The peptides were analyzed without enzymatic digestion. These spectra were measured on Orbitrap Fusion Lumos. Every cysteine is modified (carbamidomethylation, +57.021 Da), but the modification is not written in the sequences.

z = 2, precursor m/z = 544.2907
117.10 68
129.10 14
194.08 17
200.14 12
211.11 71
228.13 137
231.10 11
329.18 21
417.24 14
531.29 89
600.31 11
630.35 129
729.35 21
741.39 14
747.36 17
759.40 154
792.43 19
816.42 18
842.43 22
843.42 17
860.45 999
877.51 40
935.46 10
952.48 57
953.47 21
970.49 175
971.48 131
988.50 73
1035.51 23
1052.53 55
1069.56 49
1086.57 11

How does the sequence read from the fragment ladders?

Neutral precursor mass: 1086.567 Da, from m/z 544.2907 at charge 2+.

Reading the y ions from the C-terminus, with water plus a proton (19.018) as the start:
y? 417.24: +398.22 = a gap (residues unknown)
y? 531.29: +114.05 = N
y? 630.35: +99.06 = V
y? 759.40: +129.05 = E
y? 860.45: +101.05 = T
y? 988.50: +128.05 = Q
Between the last y ion and the whole peptide (MH+): 99.07 = V

Series: b; read from: N-terminus; start: a proton (1.007):
b2 228.13: +227.12 = a mass that would fit A + R, or L/I + N, or Q + V
b3 329.18: +101.05 = T

So far the sequence reads VQTEVN[398.22], with masses in place of the unread parts.

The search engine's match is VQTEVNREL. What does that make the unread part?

REL accounts for the 398.22 gap (calc. 398.228).
Peptide mass: 1086.567 Da (calculated).

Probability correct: 99%
Peak identities:
- 860.45: y7
- 970.49: y8-H2O
- 759.40: y6
- 228.13: b2
- 971.48: y8-NH3
- 630.35: y5
- 531.29: y4
- 988.50: y8
- 211.11: b2-NH3
- 842.43: y7-H2O
- 329.18: b3
- 843.42: y7-NH3
- 741.39: y6-H2O
- 417.24: y3
- 200.14: a2
- 231.10: int TE